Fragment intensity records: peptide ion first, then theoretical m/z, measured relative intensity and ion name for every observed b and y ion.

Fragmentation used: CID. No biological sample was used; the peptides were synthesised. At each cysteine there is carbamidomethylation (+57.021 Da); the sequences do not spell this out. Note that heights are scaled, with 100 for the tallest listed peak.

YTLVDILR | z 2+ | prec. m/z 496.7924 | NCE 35
(175.119, 4) y1
(265.118, 33) b2
(288.203, 4) y2
(364.737, 10) y6 2+
(378.202, 5) b3
(401.287, 7) y3
(415.261, 2) y7 2+
(477.271, 17) b4
(516.314, 36) y4
(592.298, 4) b5
(615.382, 38) y5
(705.382, 4) b6
(728.466, 100) y6
(818.466, 3) b7
(829.514, 6) y7

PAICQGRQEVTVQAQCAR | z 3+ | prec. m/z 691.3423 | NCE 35
(246.156, 7) y2
(282.181, 7) b3
(367.174, 7) y6 2+
(392.200, 7) b7 2+
(406.187, 21) y3
(416.708, 7) y7 2+
(442.212, 7) b4
(456.229, 7) b8 2+
(467.232, 29) y8 2+
(516.766, 7) y9 2+
(520.751, 61) b9 2+
(534.245, 46) y4
(570.270, 79) b5
(581.288, 7) y10 2+
(605.282, 75) y5
(620.809, 82) b11 2+
(627.292, 50) b6
(645.317, 14) y11 2+
(670.343, 100) b12 2+
(723.368, 7) y12 2+
(733.341, 86) y6
(734.372, 82) b13 2+
(751.878, 14) y13 2+
(769.891, 36) b14 2+
(783.393, 11) b7
(815.908, 25) y14 2+
(832.409, 39) y7
(833.920, 29) b15 2+
(895.923, 43) y15 2+
(911.452, 7) b8
(913.935, 21) b16 2+
(933.457, 50) y8
(949.454, 14) b17 2+
(952.465, 61) y16 2+
(987.983, 11) y17 2+
(1032.526, 11) y9
(1040.494, 7) b9
(1139.563, 21) b10
(1240.610, 7) b11
(1339.679, 7) b12

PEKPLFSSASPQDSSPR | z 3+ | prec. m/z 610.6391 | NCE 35
(175.119, 1) y1
(226.629, 6) b4 2+
(227.103, 3) b2
(272.172, 8) y2
(281.135, 1) y5 2+
(345.164, 1) y6 2+
(355.198, 8) b3
(359.204, 14) y3
(393.691, 100) y7 2+
(400.221, 5) b7 2+
(437.207, 36) y8 2+
(443.737, 4) b8 2+
(446.236, 15) y4
(452.250, 2) b4
(472.725, 4) y9 2+
(479.256, 15) b9 2+
(516.241, 7) y10 2+
(522.772, 72) b10 2+
(559.757, 9) y11 2+
(561.263, 23) y5
(565.334, 9) b5
(571.298, 5) b11 2+
(633.291, 1) y12 2+
(635.327, 8) b12 2+
(689.321, 11) y6
(692.841, 11) b13 2+
(712.403, 9) b6
(736.357, 10) b14 2+
(738.360, 3) y14 2+
(779.873, 10) b15 2+
(786.374, 87) y7
(799.435, 8) b7
(802.407, 2) y15 2+
(828.399, 1) b16 2+
(866.929, 2) y16 2+
(873.406, 32) y8
(886.467, 7) b8
(944.443, 4) y9
(957.504, 19) b9
(1031.475, 2) y10
(1044.536, 27) b10